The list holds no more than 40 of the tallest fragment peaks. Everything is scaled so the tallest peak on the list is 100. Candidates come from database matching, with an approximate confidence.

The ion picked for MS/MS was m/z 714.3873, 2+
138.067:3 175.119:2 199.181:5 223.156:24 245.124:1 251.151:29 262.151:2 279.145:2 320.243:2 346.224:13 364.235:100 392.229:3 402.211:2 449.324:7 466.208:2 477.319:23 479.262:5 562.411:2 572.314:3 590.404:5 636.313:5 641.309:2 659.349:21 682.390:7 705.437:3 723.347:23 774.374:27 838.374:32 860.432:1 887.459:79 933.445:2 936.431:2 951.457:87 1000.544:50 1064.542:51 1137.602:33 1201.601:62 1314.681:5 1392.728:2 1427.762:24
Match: LLHIIDSGIGM[+15.9949]SR
Est. probability: 0.99
Modifications: oxidation on M11
Theoretical neutral mass: 1426.7602 Da
Share of listed intensity explained: 98%
Bond coverage: 10 of 12
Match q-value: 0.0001
Source protein: Endoplasmin (LOC113506484, A0A7E5WWA9)
Organism: Trichoplusia ni
Measured neutral mass: 1426.760 Da
Residues whose order the peaks leave open: G8-I9, G10-M11
Peak identities:
175.119  y1
199.181  a2
223.156  internal LH-CO
245.124  y2-NH3
251.151  internal LH
262.151  y2
346.224  b3-H2O
364.235  b3
402.211  y4-CH4SO
449.324  a4
466.208  y4
477.319  b4
479.262  internal HIID
562.411  a5
572.314  y6-CH4SO
590.404  b5
636.313  y6
659.349  y7-CH4SO
682.390  parent-CH4SO 2+
705.437  b6
723.347  y7
774.374  y8-CH4SO
838.374  y8
887.459  y9-CH4SO
933.445  y9-H2O
951.457  y9
1000.544  y10-CH4SO
1064.542  y10
1137.602  y11-CH4SO
1201.601  y11
1314.681  y12
1427.762  parent

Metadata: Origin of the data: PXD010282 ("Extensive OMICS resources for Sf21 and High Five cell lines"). Species in the dataset: Spodoptera frugiperda and Trichoplusia ni. The sample: strain: High Five; material: cells; extract: tryptic peptides, high pH reversed-phase prefractionated; method: MaxQuant Andromeda peak list, HCD FTMS. The protease used was trypsin. Where isotope peaks gave a fragment's charge, it was converted to its singly charged m/z.